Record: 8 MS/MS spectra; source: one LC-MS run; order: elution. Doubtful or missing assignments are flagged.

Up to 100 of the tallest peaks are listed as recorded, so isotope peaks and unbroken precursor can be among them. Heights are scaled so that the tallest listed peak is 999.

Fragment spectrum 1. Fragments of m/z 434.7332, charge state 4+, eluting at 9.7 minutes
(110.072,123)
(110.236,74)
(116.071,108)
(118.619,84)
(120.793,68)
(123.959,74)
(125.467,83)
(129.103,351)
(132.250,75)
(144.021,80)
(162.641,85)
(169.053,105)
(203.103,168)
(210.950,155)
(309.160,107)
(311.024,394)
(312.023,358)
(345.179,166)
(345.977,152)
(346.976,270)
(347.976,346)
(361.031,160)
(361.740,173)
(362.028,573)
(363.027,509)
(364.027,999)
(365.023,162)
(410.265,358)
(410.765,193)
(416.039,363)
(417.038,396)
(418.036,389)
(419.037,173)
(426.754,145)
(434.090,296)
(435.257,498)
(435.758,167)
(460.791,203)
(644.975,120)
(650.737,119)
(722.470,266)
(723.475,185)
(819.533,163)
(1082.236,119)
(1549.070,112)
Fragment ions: 116.07 y1, 722.47 y6, 361.74 y6^2, 819.53 y7, 410.27 y7^2, 460.79 y8^2, 345.18 b3, 410.77 y7^2 iso1, 723.48 y6 iso1
Candidates, best first: {"KSEPGNSDTPPKRPKP isolated at M+1": "highly likely, 90%"}
Precursor neutral mass: 1734.904 Da (M+1 peak)

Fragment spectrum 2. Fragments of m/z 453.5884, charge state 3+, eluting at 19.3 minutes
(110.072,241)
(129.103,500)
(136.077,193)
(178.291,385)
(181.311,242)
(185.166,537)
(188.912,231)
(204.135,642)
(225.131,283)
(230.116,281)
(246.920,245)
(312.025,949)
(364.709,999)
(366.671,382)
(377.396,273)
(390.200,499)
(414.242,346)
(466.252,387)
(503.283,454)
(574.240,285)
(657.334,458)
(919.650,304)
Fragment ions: 204.14 y2, 390.20 y4, 503.28 y5, 136.08 b2^2, 657.33 b5, 129.10 y1-H2O
Candidates, best first: {"NRKEEVVIGEGK isolated at M+1": "highly likely, 90%"}
Precursor neutral mass: 1357.743 Da (M+1 peak)

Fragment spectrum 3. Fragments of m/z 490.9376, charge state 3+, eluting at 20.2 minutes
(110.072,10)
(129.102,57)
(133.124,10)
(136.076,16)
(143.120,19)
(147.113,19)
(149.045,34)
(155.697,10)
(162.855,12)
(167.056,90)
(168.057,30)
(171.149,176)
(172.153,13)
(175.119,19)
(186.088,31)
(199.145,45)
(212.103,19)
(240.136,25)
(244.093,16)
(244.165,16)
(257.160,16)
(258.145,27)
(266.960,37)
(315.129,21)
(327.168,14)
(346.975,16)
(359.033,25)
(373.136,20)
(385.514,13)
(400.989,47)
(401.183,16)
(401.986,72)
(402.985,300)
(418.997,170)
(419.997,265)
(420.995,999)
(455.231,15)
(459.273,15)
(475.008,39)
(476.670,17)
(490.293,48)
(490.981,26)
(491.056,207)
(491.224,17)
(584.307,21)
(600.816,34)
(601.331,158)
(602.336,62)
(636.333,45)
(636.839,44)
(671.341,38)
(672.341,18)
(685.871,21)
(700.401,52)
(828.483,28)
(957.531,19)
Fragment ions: 147.11 y1, 601.33 y5, 700.40 y6, 957.53 y8, 600.82 y10^2, 636.33 y11^2, 685.87 y12^2, 199.15 b2, 129.10 y1-H2O, 257.16 y2-H2O, 258.15 y2-NH3, 584.31 y5-NH3, 171.15 a2, 315.13 ANE internal, 327.17 PTQ internal, 373.14 NEE internal, 172.15 a2 iso1, 602.34 y5 iso1, 636.84 y11^2 iso1
Candidates, best first: {"VVANEEKVPTQQK isolated at M+1": "almost certain, 99%"}
Precursor neutral mass: 1469.791 Da (M+1 peak)

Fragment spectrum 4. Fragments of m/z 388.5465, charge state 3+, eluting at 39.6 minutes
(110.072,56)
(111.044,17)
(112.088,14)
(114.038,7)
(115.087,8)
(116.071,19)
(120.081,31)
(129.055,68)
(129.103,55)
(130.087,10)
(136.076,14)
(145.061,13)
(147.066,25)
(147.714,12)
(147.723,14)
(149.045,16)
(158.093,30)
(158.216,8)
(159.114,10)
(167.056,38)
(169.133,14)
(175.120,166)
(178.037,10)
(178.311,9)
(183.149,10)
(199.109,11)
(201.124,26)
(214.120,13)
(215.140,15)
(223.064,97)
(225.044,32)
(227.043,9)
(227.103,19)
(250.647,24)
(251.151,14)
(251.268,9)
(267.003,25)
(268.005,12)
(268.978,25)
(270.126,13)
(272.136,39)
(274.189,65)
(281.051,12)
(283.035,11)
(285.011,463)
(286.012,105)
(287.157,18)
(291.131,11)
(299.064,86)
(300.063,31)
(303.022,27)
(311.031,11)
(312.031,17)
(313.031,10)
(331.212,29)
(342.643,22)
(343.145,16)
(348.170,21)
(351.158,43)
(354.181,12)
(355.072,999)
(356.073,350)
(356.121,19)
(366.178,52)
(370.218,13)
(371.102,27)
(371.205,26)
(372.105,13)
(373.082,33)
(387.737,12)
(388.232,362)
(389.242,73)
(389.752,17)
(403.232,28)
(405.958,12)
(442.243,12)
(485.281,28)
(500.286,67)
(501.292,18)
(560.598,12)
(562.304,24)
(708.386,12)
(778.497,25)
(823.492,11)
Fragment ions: 175.12 y1, 274.19 y2, 403.23 y3, 500.29 y4, 250.65 y4^2, 366.18 b3, 562.30 b5, 158.09 y1-NH3, 348.17 b3-H2O, 201.12 a2, 110.07 imm. H, 112.09 imm. R-NH3, 251.15 y4^2 iso1, 501.29 y4 iso1
Candidates, best first: {"DIHPVTPEVR isolated at M+1": "almost certain, 99%"}
Precursor neutral mass: 1162.618 Da (M+1 peak)

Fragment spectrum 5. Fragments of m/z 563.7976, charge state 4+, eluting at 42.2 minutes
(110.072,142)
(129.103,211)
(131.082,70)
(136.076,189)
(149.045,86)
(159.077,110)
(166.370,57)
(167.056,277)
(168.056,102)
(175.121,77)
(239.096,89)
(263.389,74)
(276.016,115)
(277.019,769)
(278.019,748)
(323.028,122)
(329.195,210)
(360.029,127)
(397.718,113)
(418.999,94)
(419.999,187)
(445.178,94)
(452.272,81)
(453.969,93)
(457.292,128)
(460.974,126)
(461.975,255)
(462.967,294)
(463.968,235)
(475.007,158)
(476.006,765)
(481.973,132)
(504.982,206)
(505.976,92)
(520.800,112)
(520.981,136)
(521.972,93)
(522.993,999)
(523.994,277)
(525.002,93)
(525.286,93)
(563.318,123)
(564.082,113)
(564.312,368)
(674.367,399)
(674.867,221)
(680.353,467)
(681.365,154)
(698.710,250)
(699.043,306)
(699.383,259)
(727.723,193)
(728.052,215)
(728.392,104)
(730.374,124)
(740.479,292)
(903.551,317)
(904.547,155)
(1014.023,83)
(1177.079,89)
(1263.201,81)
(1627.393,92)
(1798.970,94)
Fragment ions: 175.12 y1, 329.20 y3, 457.29 y4, 740.48 y7, 903.55 y8, 452.27 y8^2, 520.80 y9^2, 674.37 y12^2, 698.71 y19^3, 727.72 y20^3, 159.08 b2, 680.35 b7, 131.08 a2, 110.07 imm. H, 136.08 imm. Y, 674.87 y12^2 iso1, 699.04 y19^3 iso1, 699.38 y19^3 iso2, 728.05 y20^3 iso1, 728.39 y20^3 iso2, 904.55 y8 iso1
Candidates, best first: {"ASGPRPNPQGSYHYGLIKPGR": "almost certain, 99%"}
Precursor neutral mass: 2251.161 Da
Termini: one end was not made by the enzyme

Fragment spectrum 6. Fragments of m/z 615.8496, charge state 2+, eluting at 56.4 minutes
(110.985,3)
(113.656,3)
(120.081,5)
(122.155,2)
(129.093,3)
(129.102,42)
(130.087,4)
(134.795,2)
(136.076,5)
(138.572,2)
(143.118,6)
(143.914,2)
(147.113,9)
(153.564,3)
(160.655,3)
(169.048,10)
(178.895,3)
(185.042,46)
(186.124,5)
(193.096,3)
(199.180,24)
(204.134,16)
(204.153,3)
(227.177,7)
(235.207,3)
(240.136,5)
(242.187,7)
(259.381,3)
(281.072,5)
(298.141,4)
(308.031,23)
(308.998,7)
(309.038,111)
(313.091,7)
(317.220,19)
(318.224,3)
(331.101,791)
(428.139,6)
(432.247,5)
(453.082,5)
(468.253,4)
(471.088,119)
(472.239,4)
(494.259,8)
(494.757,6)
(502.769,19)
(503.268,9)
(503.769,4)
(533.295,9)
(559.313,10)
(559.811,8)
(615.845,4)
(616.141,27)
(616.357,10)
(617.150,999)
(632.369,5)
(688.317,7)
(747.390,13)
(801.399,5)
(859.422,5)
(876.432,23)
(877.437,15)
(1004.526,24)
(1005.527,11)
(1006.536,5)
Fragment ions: 147.11 y1, 204.13 y2, 317.22 y3, 432.25 y4, 533.30 y5, 632.37 y6, 747.39 y7, 876.43 y8, 1004.53 y9, 502.77 y9^2, 559.31 y10^2, 227.18 b2, 129.10 y1-H2O, 130.09 y1-NH3, 186.12 y2-H2O, 494.26 y9-NH3^2, 199.18 a2, 318.22 y3 iso1, 494.76 y9-NH3^2 iso1, 503.27 y9^2 iso1, 503.77 y9^2 iso2, 559.81 y10^2 iso1, 877.44 y8 iso1, 1005.53 y9 iso1, 1006.54 y9 iso2
Candidates, best first: {"ILKEDVTDLGK": "highly likely, 90%"}
Precursor neutral mass: 1229.685 Da
Termini: one end was not made by the enzyme

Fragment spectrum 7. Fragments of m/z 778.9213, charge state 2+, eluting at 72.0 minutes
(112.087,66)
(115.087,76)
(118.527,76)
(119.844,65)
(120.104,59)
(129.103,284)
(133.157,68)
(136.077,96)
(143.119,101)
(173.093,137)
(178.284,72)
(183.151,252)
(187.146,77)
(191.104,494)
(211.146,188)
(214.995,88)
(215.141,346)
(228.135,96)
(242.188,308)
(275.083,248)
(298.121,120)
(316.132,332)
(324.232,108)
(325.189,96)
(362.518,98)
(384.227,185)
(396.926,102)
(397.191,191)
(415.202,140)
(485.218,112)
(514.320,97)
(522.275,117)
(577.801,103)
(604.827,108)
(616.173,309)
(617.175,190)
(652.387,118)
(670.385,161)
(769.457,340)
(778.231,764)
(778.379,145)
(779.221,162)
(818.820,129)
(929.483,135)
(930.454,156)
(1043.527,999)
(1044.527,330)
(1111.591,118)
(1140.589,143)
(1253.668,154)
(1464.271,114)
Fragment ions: 191.10 y2, 242.19 b2, 670.39 b6, 769.46 b7, 929.48 b8, 1043.53 b9, 522.28 b9^2, 1140.59 b10, 1253.67 b11, 173.09 y2-H2O, 324.23 PII internal, 325.19 NPI internal, 1044.53 b9 iso1
Candidates, best first: {"LKEVEAVC[Carbamidomethyl]NPIITA": "almost certain, 99%"}
Precursor neutral mass: 1555.828 Da
Termini: one end was not made by the enzyme

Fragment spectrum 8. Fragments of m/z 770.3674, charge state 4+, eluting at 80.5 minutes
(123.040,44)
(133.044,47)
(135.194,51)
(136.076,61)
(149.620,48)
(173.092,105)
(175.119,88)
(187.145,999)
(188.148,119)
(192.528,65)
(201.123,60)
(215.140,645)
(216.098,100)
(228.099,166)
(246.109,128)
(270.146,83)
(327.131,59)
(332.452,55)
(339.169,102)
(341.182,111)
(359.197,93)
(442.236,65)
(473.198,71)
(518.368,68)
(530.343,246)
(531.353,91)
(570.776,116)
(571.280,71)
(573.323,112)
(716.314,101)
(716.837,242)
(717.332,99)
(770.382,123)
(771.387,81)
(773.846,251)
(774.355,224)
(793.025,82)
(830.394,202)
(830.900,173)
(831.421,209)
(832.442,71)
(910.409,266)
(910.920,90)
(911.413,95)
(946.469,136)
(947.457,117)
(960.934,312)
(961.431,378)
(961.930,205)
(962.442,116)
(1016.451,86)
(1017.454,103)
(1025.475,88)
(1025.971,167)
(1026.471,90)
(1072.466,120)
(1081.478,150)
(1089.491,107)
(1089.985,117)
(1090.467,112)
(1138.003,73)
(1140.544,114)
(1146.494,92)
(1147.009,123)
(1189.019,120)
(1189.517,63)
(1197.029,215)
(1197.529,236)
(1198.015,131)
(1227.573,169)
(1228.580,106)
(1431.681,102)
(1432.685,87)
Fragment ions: 175.12 y1, 530.34 y4, 946.47 y8, 1140.54 y9, 570.78 y9^2, 1227.57 y10, 1431.68 y12, 773.85 y13^2, 830.39 y14^2, 910.41 y15^2, 960.93 y16^2, 1089.49 y18^2, 1146.49 y19^2, 1197.03 y20^2, 716.84 y25^4, 215.14 b2, 573.32 b6, 1016.45 y17-H2O^2, 1138.00 y19-NH3^2, 187.15 a2, 201.12 IS internal, 216.10 TN internal, 228.10 SSA-H2O internal, 246.11 SSA internal, 359.20 ISSA internal, 473.20 TNQE internal, 133.04 imm. C(cam), 188.15 a2 iso1, 571.28 y9^2 iso1, 830.90 y14^2 iso1, 961.43 y16^2 iso1, 961.93 y16^2 iso2, 1089.99 y18^2 iso1, 1197.53 y20^2 iso1, 1228.58 y10 iso1, 1432.69 y12 iso1
Candidates, best first: {"TLISSAITNQETC[Carbamidomethyl]LDGFSH[Carbamidomethyl]DDADKQVR": "more likely than not, 75%", "anything else": "less likely, 25%"}
Precursor neutral mass: 3077.440 Da

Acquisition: Taxon: Arabidopsis thaliana. The study asks how blue light intensity reaches the Arabidopsis circadian clock, showing that CRY2 binds the clock protein PRR9 and limits its phosphorylation. Immunoprecipitation-mass spectrometry of PRR9-GFP from blue-light-exposed transgenic seedlings, in biological replicates, was used to map in vivo PRR9 phosphorylation sites. Sample details: genotype: PRR9:PRR9-GFP transgenic; material: seedlings; treatment: blue light 40 µmol m-2 s-1; time: 5 h blue light from ZT0 (ZT5); medium: MS medium with 3% sucrose; extract: GFP-Trap immunoprecipitation of PRR9-GFP, on-bead trypsin digest. The proteins underwent trypsin digestion. Acquisition: HCD on Orbitrap Fusion Lumos.